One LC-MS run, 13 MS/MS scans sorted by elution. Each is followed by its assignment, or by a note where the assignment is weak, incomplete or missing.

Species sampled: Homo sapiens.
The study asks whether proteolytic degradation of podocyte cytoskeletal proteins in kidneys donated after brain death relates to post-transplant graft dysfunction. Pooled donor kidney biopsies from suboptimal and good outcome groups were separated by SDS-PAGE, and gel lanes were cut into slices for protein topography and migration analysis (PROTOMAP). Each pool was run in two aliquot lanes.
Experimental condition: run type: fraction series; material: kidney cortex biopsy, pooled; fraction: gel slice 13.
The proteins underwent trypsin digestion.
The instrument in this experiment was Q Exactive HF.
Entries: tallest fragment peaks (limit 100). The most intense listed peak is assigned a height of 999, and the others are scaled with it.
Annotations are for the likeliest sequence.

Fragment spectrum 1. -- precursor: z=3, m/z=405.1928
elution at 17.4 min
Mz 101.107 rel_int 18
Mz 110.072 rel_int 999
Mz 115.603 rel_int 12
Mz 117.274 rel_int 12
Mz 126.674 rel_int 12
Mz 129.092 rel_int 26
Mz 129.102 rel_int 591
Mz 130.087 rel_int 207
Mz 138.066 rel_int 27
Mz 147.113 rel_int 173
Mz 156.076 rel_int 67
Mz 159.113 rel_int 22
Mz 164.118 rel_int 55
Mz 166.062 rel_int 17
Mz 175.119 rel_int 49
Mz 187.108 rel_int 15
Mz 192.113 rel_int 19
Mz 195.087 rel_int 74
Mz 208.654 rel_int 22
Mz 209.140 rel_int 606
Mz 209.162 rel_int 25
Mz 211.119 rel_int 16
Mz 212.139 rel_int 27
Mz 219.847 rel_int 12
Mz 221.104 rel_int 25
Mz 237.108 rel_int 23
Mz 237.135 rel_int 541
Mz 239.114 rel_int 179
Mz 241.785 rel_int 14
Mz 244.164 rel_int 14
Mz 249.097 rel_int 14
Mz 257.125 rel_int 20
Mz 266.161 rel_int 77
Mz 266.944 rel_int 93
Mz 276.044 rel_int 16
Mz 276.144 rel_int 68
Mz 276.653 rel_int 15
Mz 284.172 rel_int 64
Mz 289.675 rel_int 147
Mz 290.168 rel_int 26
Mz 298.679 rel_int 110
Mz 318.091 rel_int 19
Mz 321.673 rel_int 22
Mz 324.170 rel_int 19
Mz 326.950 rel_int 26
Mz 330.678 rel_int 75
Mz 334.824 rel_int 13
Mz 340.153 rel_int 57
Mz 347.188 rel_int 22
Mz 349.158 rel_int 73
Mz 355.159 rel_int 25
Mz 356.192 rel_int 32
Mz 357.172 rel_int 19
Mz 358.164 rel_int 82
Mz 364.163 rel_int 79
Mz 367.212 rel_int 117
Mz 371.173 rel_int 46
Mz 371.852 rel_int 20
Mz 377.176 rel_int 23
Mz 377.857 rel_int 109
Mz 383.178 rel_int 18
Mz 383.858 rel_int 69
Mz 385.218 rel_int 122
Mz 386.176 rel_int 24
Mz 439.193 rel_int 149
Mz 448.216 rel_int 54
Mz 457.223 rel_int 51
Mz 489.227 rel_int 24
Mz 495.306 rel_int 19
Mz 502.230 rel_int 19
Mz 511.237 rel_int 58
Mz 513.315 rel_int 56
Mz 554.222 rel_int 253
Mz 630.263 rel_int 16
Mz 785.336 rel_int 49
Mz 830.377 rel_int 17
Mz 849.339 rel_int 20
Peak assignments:
147.113: y1
284.172: y2
385.218: y3
513.315: y4
330.678: y5^2
489.227: y8^2
237.135: b2
324.170: b3
439.193: b4
554.222: b5
129.102: y1-H2O
130.087: y1-NH3
266.161: y2-H2O
367.212: y3-H2O
495.306: y4-H2O
298.679: y5-CH4SO^2
321.673: y5-H2O^2
457.223: y8-CH4SO^2
209.140: a2
383.858: prec-CH4SO^3
159.113: internal VS-CO
187.108: internal VS
211.119: internal TH-CO
221.104: internal TH-H2O
239.114: internal TH
318.091: internal SDD
101.107: imm. K
110.072: imm. H
Assignment: HVSDDM[Oxidation]KTHK
P(correct): 99%
Alternative assignments: none in contention
Elemental formula: C49H80N16O18S | Neutral mass: 1212.557 Da | Stretches of unproven order: H1-V2

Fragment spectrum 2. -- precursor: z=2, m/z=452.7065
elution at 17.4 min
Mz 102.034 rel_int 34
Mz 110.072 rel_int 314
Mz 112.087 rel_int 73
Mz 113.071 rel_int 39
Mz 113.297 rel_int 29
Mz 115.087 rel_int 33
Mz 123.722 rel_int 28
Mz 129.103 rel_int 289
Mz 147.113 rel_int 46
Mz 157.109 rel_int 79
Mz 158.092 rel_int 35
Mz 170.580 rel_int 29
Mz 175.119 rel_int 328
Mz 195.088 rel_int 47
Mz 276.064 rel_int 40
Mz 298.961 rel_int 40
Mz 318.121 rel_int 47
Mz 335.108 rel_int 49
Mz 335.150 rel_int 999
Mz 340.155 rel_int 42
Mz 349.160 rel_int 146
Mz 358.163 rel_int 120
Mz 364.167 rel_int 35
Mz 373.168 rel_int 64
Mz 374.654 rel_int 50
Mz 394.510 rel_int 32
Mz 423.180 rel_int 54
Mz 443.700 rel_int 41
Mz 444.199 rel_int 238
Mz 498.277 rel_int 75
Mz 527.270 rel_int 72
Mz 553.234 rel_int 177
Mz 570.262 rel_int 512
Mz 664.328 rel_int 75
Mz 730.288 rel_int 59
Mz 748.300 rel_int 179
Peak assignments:
175.119: y1
335.150: y2
748.300: y6
374.654: y6^2
570.262: b5
730.288: b6
157.109: y1-H2O
158.092: y1-NH3
318.121: y2-NH3
553.234: b5-NH3
443.700: prec-H2O^2
444.199: prec-NH3^2
276.064: internal DC[Carbamidomethyl]
112.087: imm. R-NH3
Assignment: RPSNDC[Carbamidomethyl]R
P(correct): 80%
Alternative assignments: none in contention
Neutral mass: 903.398 Da

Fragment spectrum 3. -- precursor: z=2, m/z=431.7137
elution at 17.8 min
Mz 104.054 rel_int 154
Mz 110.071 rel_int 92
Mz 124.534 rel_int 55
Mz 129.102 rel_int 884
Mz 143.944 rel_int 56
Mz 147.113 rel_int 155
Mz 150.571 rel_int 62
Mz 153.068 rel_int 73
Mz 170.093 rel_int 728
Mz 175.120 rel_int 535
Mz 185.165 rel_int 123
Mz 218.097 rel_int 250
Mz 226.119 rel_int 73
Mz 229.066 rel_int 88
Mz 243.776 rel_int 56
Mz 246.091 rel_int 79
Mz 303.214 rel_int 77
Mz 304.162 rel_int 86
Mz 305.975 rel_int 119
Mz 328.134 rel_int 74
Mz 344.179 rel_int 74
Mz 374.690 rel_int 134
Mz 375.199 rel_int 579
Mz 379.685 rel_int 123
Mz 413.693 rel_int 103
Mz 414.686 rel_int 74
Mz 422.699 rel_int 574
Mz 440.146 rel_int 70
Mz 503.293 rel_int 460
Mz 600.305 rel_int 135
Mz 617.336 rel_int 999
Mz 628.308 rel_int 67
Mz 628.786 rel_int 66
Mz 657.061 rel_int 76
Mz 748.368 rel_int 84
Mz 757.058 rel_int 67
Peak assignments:
175.120: y1
304.162: y2
375.199: y3
503.293: y4
617.336: y5
374.690: y6^2
246.091: b2
600.305: y5-NH3
229.066: b2-NH3
218.097: a2
104.054: imm. M
Assignment: NMNKAER
P(correct): 99%
Alternative assignments: none in contention
Elemental formula: C33H59N13O12S | Neutral mass: 861.413 Da | Stretches of unproven order: none

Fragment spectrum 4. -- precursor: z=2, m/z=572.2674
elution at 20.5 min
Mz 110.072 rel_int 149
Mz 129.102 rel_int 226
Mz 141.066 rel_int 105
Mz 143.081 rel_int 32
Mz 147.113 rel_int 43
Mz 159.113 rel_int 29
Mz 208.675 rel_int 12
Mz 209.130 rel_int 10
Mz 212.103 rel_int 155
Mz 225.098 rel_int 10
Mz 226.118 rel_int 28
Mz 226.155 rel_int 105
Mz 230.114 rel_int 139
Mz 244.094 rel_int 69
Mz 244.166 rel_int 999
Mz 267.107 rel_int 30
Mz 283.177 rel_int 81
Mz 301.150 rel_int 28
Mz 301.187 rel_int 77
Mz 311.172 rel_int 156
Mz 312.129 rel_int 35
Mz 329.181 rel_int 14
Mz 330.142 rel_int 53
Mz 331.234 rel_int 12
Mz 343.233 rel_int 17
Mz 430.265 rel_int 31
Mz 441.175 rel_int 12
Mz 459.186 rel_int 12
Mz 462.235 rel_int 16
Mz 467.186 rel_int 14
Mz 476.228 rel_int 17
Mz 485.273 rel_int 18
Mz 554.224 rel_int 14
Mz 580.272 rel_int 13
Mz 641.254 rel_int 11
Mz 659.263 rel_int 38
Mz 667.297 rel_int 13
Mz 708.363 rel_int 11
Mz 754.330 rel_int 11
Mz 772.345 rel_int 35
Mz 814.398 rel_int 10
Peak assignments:
147.113: y1
244.166: y2
301.187: y3
485.273: y5
129.102: y1-H2O
226.155: y2-H2O
283.177: y3-H2O
Assignment: [Acetyl]-AEGETESPGPK
P(correct): 90%
Alternative assignments: none in contention
Elemental formula: C47H74N12O21 | Neutral mass: 1142.520 Da | Stretches of unproven order: A1-E6, S7-P8

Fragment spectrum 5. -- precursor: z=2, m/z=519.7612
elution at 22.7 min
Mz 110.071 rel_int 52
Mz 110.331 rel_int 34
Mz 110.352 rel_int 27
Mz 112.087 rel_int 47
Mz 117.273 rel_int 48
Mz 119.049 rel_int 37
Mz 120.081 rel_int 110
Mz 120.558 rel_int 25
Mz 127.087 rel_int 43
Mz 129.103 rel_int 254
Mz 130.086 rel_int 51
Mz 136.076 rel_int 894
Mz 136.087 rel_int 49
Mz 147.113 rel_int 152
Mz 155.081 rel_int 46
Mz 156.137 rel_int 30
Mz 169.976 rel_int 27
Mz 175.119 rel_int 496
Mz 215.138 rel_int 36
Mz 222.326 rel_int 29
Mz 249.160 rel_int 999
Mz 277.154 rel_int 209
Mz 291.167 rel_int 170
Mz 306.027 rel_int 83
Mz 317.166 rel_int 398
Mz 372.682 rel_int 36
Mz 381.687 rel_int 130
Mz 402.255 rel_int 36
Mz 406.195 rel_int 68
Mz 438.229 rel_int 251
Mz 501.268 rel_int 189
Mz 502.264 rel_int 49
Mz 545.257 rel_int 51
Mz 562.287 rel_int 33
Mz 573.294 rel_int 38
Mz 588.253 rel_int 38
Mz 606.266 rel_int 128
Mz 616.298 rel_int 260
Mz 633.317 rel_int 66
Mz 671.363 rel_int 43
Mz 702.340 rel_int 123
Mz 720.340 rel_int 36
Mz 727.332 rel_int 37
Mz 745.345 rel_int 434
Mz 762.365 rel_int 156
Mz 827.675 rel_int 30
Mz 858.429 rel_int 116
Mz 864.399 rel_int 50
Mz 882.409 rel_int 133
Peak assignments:
175.119: y1
402.255: y3
562.287: y4
633.317: y5
317.166: y5^2
762.365: y6
381.687: y6^2
438.229: y7^2
277.154: b2
406.195: b3
864.399: b7
545.257: y4-NH3
616.298: y5-NH3
745.345: y6-NH3
372.682: y6-H2O^2
858.429: y7-NH3
249.160: a2
112.087: imm. R-NH3
136.076: imm. Y
Assignment: YIEAC[Carbamidomethyl]ARR
P(correct): 99%
Alternative assignments: none in contention
Elemental formula: C43H71N15O13S | Neutral mass: 1037.508 Da | Stretches of unproven order: A6-R7

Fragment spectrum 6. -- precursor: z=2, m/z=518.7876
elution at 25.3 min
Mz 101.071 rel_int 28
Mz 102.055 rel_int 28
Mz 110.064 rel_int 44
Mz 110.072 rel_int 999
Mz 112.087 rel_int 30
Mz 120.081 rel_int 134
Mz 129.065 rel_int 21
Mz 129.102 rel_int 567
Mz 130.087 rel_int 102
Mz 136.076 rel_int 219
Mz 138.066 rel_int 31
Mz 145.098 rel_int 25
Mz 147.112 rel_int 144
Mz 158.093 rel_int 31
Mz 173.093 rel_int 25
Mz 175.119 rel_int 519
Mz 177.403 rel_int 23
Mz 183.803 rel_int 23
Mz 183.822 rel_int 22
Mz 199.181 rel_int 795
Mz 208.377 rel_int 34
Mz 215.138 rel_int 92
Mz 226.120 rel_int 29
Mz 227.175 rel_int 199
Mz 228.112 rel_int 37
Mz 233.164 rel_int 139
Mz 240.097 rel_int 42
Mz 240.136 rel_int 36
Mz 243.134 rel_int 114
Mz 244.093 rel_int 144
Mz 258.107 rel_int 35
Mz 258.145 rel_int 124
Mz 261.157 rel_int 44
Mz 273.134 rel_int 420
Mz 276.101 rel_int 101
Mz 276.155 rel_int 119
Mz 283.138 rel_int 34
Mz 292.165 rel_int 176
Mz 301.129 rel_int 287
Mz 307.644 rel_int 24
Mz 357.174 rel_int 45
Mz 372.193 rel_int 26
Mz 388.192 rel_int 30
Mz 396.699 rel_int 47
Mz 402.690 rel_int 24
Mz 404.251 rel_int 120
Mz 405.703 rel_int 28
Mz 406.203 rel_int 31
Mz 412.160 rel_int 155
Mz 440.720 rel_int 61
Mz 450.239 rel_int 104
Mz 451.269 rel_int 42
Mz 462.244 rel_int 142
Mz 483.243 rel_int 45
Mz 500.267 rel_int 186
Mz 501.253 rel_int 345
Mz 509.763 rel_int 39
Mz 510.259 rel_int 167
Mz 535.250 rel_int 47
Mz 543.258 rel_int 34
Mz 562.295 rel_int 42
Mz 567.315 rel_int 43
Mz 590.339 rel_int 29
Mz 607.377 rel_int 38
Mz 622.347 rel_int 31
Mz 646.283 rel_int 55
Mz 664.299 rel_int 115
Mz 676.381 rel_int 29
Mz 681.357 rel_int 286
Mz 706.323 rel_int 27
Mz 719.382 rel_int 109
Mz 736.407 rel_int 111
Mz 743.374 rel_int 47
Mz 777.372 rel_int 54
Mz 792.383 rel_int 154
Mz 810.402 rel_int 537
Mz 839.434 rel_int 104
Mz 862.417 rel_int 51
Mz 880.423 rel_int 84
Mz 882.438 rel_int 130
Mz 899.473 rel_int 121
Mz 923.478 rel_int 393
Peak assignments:
147.112: y1
276.155: y2
404.251: y3
567.315: y4
681.357: y5
810.402: y6
405.703: y6^2
923.478: y7
462.244: y7^2
227.175: b2
129.102: y1-H2O
130.087: y1-NH3
258.145: y2-H2O
792.383: y6-H2O
396.699: y6-H2O^2
199.181: a2
535.250: internal ENYK
102.055: imm. E
136.076: imm. Y
Assignment: ILENYKEK
P(correct): 99%
Alternative assignments: none in contention
Elemental formula: C47H77N11O15 | Neutral mass: 1035.561 Da | Stretches of unproven order: none

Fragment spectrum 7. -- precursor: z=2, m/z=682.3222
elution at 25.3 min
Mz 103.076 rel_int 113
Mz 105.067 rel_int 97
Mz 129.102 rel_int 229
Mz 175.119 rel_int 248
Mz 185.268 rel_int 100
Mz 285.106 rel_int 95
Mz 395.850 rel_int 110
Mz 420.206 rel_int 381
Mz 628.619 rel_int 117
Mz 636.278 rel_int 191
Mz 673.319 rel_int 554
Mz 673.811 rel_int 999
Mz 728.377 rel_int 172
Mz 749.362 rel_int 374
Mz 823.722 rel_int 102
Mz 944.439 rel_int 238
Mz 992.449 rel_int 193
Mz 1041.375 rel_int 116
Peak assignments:
175.119: y1
420.206: y3
636.278: y5
749.362: y6
992.449: y8
728.377: b6
944.439: b8
673.319: prec-H2O^2
673.811: prec-NH3^2
Assignment: NTRNEISEMNR
P(correct): 99%
Alternative assignments: none in contention
Elemental formula: C52H90N20O21S | Neutral mass: 1362.630 Da | Stretches of unproven order: N1-R3, N4-E5, S7-E8, M9-N10

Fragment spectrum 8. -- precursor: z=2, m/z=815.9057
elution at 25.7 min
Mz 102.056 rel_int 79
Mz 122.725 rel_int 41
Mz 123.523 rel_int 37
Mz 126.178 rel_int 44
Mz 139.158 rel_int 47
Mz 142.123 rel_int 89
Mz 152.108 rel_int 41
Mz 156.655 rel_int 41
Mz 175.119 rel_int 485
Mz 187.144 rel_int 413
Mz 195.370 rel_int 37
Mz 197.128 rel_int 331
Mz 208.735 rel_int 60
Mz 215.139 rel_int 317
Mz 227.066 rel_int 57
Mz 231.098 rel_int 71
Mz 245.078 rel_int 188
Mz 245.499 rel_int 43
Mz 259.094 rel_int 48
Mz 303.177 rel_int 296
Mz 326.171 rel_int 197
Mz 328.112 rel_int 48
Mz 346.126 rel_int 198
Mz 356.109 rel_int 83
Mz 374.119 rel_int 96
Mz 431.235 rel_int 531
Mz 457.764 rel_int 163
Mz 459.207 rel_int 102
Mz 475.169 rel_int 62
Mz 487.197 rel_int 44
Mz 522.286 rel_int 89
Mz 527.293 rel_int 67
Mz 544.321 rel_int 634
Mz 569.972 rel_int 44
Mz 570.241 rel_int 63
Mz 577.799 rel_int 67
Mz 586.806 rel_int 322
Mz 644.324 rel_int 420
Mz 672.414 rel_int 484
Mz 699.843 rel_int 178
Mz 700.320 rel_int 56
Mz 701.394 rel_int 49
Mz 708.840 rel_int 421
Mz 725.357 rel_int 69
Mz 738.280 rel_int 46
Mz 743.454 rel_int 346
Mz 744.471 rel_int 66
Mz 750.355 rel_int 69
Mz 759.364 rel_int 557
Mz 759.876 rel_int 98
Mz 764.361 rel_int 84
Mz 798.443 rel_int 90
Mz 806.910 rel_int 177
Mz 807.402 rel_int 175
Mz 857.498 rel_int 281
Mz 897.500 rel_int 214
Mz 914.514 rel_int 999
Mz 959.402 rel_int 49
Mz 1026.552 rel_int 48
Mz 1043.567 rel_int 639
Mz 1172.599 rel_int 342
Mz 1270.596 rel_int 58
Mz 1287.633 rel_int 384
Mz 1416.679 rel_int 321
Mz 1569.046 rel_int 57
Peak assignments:
175.119: y1
303.177: y2
431.235: y3
544.321: y4
672.414: y5
743.454: y6
857.498: y7
914.514: y8
457.764: y8^2
1043.567: y9
522.286: y9^2
1172.599: y10
586.806: y10^2
1287.633: y11
644.324: y11^2
1416.679: y12
708.840: y12^2
759.364: y13^2
215.139: b2
459.207: b4
959.402: b9
527.293: y4-NH3
897.500: y8-NH3
1026.552: y9-NH3
577.799: y10-H2O^2
1270.596: y11-NH3
699.843: y12-H2O^2
700.320: y12-NH3^2
750.355: y13-H2O^2
197.128: b2-H2O
326.171: b3-H2O
570.241: b5-H2O
187.144: a2
806.910: prec-H2O^2
807.402: prec-NH3^2
227.066: internal ED-H2O
231.098: internal TE
245.078: internal ED
259.094: internal EE
328.112: internal TED-H2O
346.126: internal TED
356.109: internal EDE-H2O
374.119: internal EDE
475.169: internal TEDE
102.056: imm. E
Assignment: LTEDEEGNAKLQQR
P(correct): 99%
Alternative assignments: none in contention
Elemental formula: C66H111N21O27 | Neutral mass: 1629.797 Da | Stretches of unproven order: none

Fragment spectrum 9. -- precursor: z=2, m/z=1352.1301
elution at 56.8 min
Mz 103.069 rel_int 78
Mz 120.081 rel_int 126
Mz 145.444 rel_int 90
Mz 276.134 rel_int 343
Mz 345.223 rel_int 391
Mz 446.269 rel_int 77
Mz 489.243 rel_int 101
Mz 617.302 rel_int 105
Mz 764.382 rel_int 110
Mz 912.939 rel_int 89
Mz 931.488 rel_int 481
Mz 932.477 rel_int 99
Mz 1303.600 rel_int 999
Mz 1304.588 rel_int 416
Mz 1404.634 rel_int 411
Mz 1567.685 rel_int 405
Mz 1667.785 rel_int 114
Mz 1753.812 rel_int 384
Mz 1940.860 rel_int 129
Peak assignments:
345.223: y3
931.488: y8
1303.600: y11
1753.812: y15
276.134: b3
489.243: b6
617.302: b7
120.081: imm. F
Assignment: AGFVGGQFWSVYTPC[Carbamidomethyl]DTQNKDAVR
P(correct): 90%
Alternative assignments: none in contention
Elemental formula: C120H175N33O37S | Neutral mass: 2702.246 Da | Stretches of unproven order: A1-F3, V4-G6, F8-W9, S10-T13, P14-D16, T17-D21, A22-R24

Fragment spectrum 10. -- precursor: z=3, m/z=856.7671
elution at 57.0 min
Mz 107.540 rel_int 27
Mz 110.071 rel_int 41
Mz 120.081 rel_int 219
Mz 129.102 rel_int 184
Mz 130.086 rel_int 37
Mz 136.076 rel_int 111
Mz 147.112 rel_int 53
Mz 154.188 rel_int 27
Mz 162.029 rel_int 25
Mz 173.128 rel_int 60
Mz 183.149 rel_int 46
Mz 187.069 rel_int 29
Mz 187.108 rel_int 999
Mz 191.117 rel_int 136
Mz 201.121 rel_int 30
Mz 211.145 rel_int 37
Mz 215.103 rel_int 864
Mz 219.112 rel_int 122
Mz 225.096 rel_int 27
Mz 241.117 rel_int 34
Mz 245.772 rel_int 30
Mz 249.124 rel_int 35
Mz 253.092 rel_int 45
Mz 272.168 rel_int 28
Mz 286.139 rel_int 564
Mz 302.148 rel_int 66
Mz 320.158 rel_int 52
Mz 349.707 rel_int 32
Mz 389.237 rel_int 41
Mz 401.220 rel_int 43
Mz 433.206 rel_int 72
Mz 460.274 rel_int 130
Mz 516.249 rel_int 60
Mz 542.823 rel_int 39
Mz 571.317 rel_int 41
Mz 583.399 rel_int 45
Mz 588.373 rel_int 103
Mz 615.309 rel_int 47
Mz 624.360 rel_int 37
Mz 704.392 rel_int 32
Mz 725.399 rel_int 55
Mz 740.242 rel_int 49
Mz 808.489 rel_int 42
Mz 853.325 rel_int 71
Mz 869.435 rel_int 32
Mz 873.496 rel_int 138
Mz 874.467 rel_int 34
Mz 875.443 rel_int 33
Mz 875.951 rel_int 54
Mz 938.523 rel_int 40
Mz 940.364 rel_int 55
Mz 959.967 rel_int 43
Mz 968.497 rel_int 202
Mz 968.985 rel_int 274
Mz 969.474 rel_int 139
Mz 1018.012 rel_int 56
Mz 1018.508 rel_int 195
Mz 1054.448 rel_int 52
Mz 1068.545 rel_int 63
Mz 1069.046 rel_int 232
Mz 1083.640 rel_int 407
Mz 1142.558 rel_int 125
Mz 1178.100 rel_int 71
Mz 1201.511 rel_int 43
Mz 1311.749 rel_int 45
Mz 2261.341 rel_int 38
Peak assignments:
147.112: y1
389.237: y3
460.274: y4
588.373: y5
873.496: y8
1083.640: y10
1311.749: y12
875.443: y16^2
968.497: y18^2
1018.012: y19^2
1068.545: y20^2
215.103: b2
286.139: b3
433.206: b4
129.102: y1-H2O
130.086: y1-NH3
959.967: y18-NH3^2
516.249: b5-H2O
615.309: b6-H2O
187.108: a2
173.128: internal TV-CO
183.149: internal IP-CO
187.069: internal GE
191.117: internal AF-CO
201.121: internal TV
211.145: internal IP
219.112: internal AF
225.096: internal DH-CO
249.124: internal FT
253.092: internal DH
302.148: internal AFT-H2O
320.158: internal AFT
110.071: imm. H
120.081: imm. F
875.951: y16^2 M+1
Assignment: DVAFTVGEGEDHDIPIGIDKALEK
P(correct): 99%
Alternative assignments: none in contention
Elemental formula: C113H178N28O40 | Neutral mass: 2567.279 Da | Stretches of unproven order: D1-V2, G7-E8, G9-H12, D13-I14, P15-I16, G17-D19, L22-E23

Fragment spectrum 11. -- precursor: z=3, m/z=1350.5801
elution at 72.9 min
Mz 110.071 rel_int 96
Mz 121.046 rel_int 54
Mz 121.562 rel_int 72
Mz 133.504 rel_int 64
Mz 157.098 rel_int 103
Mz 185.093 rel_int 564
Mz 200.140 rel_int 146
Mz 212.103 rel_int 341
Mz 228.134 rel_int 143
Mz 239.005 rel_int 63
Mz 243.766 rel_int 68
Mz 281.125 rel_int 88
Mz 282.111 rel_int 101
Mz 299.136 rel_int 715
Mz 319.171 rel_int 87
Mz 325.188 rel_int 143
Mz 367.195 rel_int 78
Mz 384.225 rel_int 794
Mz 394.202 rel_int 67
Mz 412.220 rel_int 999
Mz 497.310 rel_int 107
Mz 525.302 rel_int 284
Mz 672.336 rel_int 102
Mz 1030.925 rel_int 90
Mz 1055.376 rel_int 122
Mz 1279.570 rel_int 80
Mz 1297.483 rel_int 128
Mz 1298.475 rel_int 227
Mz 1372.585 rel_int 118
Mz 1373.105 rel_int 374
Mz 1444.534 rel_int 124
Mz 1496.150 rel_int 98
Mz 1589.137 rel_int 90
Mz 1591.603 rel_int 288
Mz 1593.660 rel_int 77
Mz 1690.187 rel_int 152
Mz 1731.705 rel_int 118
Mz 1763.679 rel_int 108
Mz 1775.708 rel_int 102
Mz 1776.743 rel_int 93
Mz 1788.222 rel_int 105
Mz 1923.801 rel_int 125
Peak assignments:
319.171: y3
1055.376: y9
1297.483: y11
1444.534: y12
1591.603: y13
1775.708: y15
1279.570: y22^2
1372.585: y23^2
185.093: b2
299.136: b3
412.220: b4
525.302: b5
672.336: b6
281.125: b3-H2O
282.111: b3-NH3
394.202: b4-H2O
157.098: a2
384.225: a4
497.310: a5
200.140: internal NI-CO
212.103: internal PN
228.134: internal NI
325.188: internal PNI
110.071: imm. H
Assignment: SPNIIM[Oxidation]SDADMDWAVEQAHFALFFNQGQC[Carbamidomethyl]C[Carbamidomethyl]C[Carbamidomethyl]AGSR
P(correct): 80%
Alternative assignments: SPNIIMSDADM[Oxidation]DWAVEQAHFALFFNQGQC[Carbamidomethyl]C[Carbamidomethyl]C[Carbamidomethyl]AGSR (confidence 10%)
The site of the modification is ambiguous.
Neutral mass: 4048.718 Da

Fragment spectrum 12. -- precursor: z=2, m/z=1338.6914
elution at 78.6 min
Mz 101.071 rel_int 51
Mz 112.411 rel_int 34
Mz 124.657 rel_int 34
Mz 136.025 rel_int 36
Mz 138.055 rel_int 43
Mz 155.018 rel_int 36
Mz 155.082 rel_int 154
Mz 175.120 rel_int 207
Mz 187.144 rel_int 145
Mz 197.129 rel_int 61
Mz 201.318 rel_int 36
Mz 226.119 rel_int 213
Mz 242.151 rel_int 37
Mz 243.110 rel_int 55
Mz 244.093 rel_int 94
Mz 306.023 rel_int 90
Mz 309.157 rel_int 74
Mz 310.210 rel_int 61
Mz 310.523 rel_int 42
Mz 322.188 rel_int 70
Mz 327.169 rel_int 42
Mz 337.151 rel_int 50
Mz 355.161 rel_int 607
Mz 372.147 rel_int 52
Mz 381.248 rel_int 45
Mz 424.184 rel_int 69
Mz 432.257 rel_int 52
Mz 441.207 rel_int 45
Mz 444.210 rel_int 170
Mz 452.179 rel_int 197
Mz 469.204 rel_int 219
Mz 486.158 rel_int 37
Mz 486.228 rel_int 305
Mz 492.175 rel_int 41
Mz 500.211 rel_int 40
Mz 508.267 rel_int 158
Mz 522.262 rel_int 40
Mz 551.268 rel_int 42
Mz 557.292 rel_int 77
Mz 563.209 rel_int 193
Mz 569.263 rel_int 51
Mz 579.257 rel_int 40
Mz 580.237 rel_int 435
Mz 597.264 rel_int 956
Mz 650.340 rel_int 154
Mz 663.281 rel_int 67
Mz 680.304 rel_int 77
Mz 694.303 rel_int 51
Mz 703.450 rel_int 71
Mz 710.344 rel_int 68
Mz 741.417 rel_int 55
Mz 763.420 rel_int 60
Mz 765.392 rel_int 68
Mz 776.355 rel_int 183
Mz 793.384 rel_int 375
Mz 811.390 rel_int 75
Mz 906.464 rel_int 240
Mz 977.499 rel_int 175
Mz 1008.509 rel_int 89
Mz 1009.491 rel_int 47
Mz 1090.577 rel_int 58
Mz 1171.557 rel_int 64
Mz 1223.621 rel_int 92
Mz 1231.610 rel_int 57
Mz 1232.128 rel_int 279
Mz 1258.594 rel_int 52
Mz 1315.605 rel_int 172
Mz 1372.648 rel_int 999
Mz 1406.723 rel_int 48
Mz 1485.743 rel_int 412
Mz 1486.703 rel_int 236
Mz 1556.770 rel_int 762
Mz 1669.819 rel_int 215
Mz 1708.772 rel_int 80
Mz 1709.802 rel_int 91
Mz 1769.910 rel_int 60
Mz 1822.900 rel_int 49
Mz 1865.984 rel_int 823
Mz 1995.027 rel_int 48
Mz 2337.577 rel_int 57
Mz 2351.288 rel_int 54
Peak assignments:
175.120: y1
322.188: y2
508.267: y3
650.340: y5
763.420: y6
1008.509: y9
1171.557: y10
1258.594: y11
1315.605: y12
1372.648: y13
1485.743: y14
1556.770: y15
1669.819: y16
1865.984: y18
1231.610: y24^2
811.390: b8
197.129: b2-H2O
793.384: b8-H2O
187.144: a2
155.082: internal PG
226.119: internal QP
242.151: internal AIG
243.110: internal NQ
244.093: internal EN
310.210: internal PVI
355.161: internal PGAE
381.248: internal PVIA
469.204: internal ENQP
597.264: internal PGAENQ
101.071: imm. Q
Assignment: TIPGAENQPVIAIGGSYGGMLAAWFR
P(correct): 99%
Alternative assignments: none in contention
Elemental formula: C122H186N32O34S | Neutral mass: 2675.368 Da | Stretches of unproven order: T1-I2, P3-Q8, P9-V10, G18-M20

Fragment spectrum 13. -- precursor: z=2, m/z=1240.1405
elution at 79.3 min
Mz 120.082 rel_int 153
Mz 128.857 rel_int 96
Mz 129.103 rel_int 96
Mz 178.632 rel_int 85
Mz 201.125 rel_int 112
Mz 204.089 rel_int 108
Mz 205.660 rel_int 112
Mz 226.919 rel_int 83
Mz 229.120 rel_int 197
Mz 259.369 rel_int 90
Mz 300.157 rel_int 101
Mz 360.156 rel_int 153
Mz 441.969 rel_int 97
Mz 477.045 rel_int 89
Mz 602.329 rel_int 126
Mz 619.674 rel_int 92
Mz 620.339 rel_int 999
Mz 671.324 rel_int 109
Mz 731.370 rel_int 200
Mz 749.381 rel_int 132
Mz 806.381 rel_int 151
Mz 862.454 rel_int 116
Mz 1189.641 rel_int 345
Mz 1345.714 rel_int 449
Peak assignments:
620.339: y5
749.381: y6
862.454: y7
1189.641: y10
229.120: b2
360.156: b3
806.381: b7
129.103: y1-H2O
602.329: y5-H2O
731.370: y6-H2O
201.125: a2
300.157: internal LGE
120.082: imm. F
Assignment: EVMFLGEIEEILDVIEPTQFK
P(correct): 90%
Alternative assignments: none in contention
Elemental formula: C114H179N23O36S | Neutral mass: 2478.266 Da | Stretches of unproven order: E1-V2, F4-E7, I8-I11, L12-V14, P17-K21